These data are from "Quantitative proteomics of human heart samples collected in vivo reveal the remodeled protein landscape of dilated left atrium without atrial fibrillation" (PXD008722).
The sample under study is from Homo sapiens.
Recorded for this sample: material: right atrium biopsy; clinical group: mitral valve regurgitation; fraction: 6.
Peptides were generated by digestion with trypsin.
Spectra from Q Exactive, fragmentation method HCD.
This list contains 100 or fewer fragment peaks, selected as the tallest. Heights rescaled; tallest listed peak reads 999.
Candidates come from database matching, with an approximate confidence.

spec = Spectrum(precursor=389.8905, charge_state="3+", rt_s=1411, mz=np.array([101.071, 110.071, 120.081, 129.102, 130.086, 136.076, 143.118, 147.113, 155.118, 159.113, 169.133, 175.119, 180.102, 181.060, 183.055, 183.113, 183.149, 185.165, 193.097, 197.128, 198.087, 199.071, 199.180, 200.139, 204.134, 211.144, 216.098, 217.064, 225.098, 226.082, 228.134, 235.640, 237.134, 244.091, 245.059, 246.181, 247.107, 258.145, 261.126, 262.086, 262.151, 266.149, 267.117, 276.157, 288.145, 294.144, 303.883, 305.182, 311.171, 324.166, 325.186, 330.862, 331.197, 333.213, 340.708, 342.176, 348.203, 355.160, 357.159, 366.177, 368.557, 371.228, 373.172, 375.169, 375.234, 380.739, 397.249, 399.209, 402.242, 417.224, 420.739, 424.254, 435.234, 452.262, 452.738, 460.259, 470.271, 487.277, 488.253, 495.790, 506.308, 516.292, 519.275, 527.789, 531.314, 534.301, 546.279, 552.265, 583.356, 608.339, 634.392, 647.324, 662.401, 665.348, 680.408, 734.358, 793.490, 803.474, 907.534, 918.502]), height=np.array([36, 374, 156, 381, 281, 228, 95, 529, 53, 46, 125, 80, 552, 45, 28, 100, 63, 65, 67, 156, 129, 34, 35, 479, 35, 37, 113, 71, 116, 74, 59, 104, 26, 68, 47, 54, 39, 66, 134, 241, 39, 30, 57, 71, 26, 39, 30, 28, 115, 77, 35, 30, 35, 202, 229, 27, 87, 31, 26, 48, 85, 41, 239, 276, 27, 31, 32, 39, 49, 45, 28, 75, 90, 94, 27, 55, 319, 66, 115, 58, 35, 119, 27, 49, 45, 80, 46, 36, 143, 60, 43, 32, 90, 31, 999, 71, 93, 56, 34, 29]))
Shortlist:
#1 LM[+15.9949]NLPLHSVK [0.99]
Modifications: oxidation on M2
Formula: C52H90N14O14S
Calculated mass: 1166.6482 Da
Error: +1.3 ppm
Share of listed intensity explained: 53%
Bond coverage: 9 of 9
Protein: Protein Niban 1 (NIBAN1, Q9BZQ8)
Position in protein: 396-405
Neutral mass: 1166.650 Da
Stretches of unproven order: none
Interpreted peaks:
147.113: y1
246.181: y2
333.213: y3
470.271: y4
235.640: y4++
583.356: y5
680.408: y6
340.708: y6++
793.490: y7
397.249: y7++
907.534: y8
527.789: y9++
261.126: b2
375.169: b3
488.253: b4
129.102: y1-H2O
130.086: y1-NH3
452.262: y4-H2O
662.401: y6-H2O
495.790: y9-CH4SO++
519.275: y9-NH3++
197.128: b2-CH4SO
311.171: b3-CH4SO
357.159: b3-H2O
424.254: b4-CH4SO
634.392: b6-CH4SO
452.738: b8-H2O++
460.259: a4
368.557: p-CH4SO+++
324.166: HSV internal
325.186: NLP internal
348.203: PLH internal
435.234: PLHS internal
534.301: PLHSV internal
110.071: immonium H